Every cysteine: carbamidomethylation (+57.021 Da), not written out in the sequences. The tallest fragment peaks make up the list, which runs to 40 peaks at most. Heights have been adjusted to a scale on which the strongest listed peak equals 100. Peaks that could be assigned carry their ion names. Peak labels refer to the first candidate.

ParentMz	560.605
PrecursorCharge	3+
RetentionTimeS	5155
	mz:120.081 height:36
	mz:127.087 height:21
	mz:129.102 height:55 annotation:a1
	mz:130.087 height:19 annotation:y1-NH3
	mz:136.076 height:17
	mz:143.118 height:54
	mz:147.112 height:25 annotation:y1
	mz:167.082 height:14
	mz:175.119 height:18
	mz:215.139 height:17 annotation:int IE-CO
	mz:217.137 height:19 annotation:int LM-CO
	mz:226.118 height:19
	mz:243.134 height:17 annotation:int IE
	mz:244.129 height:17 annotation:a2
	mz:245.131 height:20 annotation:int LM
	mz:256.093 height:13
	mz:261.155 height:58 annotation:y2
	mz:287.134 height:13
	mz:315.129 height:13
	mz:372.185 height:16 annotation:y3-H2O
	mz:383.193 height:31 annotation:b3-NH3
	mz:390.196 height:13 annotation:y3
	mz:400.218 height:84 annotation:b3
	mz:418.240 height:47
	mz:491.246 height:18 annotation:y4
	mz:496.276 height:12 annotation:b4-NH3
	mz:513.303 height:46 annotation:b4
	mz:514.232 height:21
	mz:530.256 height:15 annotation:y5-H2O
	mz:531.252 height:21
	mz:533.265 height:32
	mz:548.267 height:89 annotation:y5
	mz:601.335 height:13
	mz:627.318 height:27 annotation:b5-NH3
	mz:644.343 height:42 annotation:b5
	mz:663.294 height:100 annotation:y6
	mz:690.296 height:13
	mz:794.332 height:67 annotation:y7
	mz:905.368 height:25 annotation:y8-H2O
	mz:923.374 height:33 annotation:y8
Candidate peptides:
* (+43.01)-IDKLMIEMDGTENK (prob. 99%)
Modifications: carbamylation on the N-terminus
Calculated monoisotopic mass: 1678.7906 Da
Share of listed intensity explained: 70%
Backbone bonds with an ion: 11 of 13
Protein: Alpha-enolase (ENO1, P06733)
Precursor neutral mass: 1678.793 Da
Residues the ladder does not order: I1-K3

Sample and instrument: Taxon: Homo sapiens. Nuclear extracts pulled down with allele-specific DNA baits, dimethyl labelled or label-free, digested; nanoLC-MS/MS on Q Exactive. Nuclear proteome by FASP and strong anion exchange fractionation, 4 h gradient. Experimental condition: strain: LoVo. Protein cleavage by trypsin. The fragmentation method was HCD.